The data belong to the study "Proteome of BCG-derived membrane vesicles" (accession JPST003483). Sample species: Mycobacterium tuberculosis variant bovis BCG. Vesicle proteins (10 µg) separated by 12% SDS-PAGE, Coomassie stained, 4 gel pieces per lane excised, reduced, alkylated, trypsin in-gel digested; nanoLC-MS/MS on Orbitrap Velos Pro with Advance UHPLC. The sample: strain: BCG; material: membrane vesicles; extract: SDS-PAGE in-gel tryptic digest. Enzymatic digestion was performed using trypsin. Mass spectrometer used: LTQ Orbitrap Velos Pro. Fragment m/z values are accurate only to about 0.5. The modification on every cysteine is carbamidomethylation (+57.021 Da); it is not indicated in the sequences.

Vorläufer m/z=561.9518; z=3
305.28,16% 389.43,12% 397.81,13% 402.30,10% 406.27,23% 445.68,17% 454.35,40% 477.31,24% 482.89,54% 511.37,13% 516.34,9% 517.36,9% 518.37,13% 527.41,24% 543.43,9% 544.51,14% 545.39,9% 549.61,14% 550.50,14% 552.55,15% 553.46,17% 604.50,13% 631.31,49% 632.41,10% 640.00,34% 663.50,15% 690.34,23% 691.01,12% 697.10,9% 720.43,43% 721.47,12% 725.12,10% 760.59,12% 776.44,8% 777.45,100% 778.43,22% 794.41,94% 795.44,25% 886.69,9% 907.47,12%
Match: M[Oxidation]GIEAIYLGGWATSAK (0.99)
Mods: oxidation on M1; Precursor mass error: -0.1 ppm; Bond coverage: 8 of 15; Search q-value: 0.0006; Species: Mycobacterium tuberculosis; Precursor neutral mass: 1682.834 Da; Order not shown by the fragments: M1-I6, S14-K16
Ion assignments: 777.45 (y8), 794.41 (b7), 482.89 (b9++), 631.31 (b6), 720.43 (y7), 454.35 (b8++), 640.00 (b12++), 795.44 (b7 isotope), 477.31 (y5), 527.41 (y10++), 690.34 (b13++), 406.27 (y4), 778.43 (y8 isotope), 305.28 (y3), 663.50 (y6), 511.37 (b10++), 604.50 (b11++), 518.37 (b5 or y10-H2O++), 389.43 (y8++), 907.47 (b8), 721.47 (y7 isotope), 725.12 (b14-H2O++), 632.41 (b6 isotope), 776.44 (b7-H2O)